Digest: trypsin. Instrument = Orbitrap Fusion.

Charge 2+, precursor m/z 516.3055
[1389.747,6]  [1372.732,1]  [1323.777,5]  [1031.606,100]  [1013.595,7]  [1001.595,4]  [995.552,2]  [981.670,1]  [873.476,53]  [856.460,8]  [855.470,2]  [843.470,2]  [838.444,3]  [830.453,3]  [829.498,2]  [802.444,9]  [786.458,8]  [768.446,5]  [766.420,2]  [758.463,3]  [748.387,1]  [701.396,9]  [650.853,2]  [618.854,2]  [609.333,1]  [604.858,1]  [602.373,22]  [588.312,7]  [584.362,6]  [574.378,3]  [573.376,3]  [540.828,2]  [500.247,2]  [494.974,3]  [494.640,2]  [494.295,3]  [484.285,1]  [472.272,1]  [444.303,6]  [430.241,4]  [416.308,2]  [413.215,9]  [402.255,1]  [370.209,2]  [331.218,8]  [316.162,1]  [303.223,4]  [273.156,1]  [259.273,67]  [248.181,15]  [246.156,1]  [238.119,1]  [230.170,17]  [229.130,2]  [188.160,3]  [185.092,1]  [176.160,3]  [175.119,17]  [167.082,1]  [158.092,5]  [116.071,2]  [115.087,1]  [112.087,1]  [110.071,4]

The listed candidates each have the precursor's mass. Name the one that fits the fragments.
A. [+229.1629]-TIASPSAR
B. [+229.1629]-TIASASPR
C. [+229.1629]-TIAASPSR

The answer is [+229.1629]-TIASPSAR, option A.

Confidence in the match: 99%
Explained peaks:
mz,ion
112.087,R-17 immonium
158.092,y1-17
175.119,y1
229.130,y2-17
230.170,cleaved tag
246.156,y2
303.223,a1
316.162,y3-17
331.218,b1
413.215,y4-17
416.308,a2
430.241,y4
444.303,b2
500.247,y5-17
574.378,a4
584.362,b4-18
588.312,y6
602.373,b4
701.396,y7
758.463,a6
768.446,b6-18
786.458,b6
1031.606,prec